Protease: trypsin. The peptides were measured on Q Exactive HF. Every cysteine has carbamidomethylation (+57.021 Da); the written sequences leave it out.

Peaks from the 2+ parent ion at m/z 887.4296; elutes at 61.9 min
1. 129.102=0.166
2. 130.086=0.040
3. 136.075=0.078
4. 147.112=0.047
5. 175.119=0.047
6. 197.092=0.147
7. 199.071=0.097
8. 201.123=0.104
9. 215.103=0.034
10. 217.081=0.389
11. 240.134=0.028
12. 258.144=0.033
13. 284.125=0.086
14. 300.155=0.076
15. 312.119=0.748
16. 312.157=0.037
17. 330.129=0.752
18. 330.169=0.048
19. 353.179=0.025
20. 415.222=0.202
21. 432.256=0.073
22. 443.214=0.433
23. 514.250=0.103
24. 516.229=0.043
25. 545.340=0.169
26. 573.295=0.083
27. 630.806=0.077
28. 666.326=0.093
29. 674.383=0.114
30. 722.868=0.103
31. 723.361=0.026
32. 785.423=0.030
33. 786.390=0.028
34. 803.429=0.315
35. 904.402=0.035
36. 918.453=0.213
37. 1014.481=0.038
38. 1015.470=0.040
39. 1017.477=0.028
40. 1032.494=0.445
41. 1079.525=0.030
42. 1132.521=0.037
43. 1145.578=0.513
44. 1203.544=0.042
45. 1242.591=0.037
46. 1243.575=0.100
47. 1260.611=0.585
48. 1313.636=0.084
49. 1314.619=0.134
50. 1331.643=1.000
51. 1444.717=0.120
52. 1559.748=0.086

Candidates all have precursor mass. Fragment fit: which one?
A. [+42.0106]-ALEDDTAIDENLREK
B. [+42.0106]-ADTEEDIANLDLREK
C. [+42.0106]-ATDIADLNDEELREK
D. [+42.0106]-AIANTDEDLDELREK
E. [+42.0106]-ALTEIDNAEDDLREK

[+42.0106]-ATDIADLNDEELREK (C). The matched b and y ions number 3 for A, 6 for B, 20 for C, 4 for D and 3 for E.

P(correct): 99%
Peak labels: [(129.102, "y1-H2O"), (130.086, "y1-NH3"), (147.112, "y1"), (197.092, "b2-H2O"), (199.071, "int TD-H2O"), (215.103, "b2"), (217.081, "int TD"), (258.144, "y2-H2O"), (300.155, "int DIA"), (312.119, "b3-H2O"), (330.129, "b3"), (432.256, "y3"), (443.214, "b4"), (514.250, "b5"), (545.340, "y4"), (573.295, "y9++"), (630.806, "y10++"), (666.326, "y11++"), (674.383, "y5"), (722.868, "y12++"), (803.429, "y6"), (918.453, "y7"), (1014.481, "y8-H2O"), (1015.470, "y8-NH3"), (1032.494, "y8"), (1145.578, "y9"), (1242.591, "y10-H2O"), (1243.575, "y10-NH3"), (1260.611, "y10"), (1313.636, "y11-H2O"), (1314.619, "y11-NH3"), (1331.643, "y11"), (1444.717, "y12"), (1559.748, "y13")]